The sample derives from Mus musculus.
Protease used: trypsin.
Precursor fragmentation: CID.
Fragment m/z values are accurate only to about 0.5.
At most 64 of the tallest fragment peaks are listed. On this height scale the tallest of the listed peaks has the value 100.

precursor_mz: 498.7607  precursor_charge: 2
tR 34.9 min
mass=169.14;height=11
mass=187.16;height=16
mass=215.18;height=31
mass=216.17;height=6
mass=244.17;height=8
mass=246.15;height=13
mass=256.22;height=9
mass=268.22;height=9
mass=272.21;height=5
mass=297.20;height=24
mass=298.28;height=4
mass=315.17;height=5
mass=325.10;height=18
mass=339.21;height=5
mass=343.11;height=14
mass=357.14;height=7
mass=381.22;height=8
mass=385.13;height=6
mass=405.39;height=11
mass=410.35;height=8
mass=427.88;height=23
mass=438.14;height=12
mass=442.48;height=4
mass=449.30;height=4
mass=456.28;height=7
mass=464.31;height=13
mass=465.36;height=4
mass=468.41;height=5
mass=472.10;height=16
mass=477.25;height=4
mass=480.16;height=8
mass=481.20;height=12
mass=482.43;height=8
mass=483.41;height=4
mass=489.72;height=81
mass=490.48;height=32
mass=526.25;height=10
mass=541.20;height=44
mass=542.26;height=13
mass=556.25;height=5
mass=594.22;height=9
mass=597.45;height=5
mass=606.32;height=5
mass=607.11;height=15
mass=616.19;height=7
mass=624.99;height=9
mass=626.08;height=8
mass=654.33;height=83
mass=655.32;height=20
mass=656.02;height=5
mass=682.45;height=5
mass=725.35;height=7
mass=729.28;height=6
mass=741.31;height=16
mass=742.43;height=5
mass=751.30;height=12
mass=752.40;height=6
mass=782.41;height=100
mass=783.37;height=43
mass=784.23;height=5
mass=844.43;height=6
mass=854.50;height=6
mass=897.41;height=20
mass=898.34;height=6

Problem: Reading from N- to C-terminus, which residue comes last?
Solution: Lysine (K)

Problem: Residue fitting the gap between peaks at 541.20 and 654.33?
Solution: Subtraction gives 113.13, which matches the residue mass of leucine or isoleucine (L/I) (113.08).

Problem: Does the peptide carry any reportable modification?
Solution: Yes. Mods: carbamidomethylation on C6 and a heavy SILAC label on K9.

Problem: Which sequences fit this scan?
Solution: VDGALC[+57.0215]LDK[+6.0201]
Certainty: very high

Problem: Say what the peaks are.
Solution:
187.16: a2
215.18: b2
244.17: a3
268.22: y2
272.21: b3
315.17: a4
325.10: b4-H2O
343.11: b4
381.22: y3
438.14: b5-H2O
449.30: y8²⁺
456.28: b5
489.72: p-H2O²⁺
541.20: y4
542.26: y4+i
616.19: b6
654.33: y5
655.32: y5+i
725.35: y6
729.28: b7
782.41: y7
783.37: y7+i
844.43: b8
897.41: y8
898.34: y8+i

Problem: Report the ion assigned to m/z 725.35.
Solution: At m/z 725.35: y6, corresponding to the last 6 residues (ALCLDK), charge 1+.

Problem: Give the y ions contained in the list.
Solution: y2, y3, y4, y5, y6, y7 and y8.

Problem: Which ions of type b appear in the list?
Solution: b2, b3, b4, b5, b6, b7 and b8.